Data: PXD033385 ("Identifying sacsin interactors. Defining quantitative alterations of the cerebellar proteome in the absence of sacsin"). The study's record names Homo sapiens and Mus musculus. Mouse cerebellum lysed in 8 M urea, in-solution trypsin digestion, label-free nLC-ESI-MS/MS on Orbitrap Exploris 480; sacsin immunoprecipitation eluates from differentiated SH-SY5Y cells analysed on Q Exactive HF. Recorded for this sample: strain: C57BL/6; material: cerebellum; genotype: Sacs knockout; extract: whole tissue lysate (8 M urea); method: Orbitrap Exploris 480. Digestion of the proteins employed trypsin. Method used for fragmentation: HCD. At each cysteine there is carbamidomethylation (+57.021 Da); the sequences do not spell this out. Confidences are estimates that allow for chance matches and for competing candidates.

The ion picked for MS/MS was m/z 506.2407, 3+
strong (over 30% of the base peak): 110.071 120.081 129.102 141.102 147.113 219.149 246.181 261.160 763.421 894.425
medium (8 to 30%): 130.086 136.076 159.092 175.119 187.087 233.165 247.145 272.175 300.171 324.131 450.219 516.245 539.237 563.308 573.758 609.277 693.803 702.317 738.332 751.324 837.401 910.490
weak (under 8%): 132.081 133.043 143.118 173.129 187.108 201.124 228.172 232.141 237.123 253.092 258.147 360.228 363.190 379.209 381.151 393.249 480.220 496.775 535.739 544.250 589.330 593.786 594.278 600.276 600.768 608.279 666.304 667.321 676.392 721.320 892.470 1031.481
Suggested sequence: LWADHGVQACFGR (confident, 99%)
Elemental formula: C67H97N21O18S
Calculated monoisotopic mass: 1515.7041 Da
Explained intensity: 46%
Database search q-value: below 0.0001
Residues the ladder does not order: Q8-A9
Peak assignments: 110.071 -> imm(H), 120.081 -> imm(F), 133.043 -> imm(C(cam)), 159.092 -> imm(W), 175.119 -> y1, 232.141 -> y2, 253.092 -> int(DH), 272.175 -> a2, 300.171 -> b2, 324.131 -> int(ADH), 379.209 -> y3, 381.151 -> int(ADHG), 516.245 -> y9++, 539.237 -> y4, 573.758 -> y10++, 600.276 -> y11-H2O++, 600.768 -> y11-NH3++, 609.277 -> y11++, 693.803 -> y12-NH3++, 702.317 -> y12++, 738.332 -> y6, 837.401 -> y7, 894.425 -> y8, 1031.481 -> y9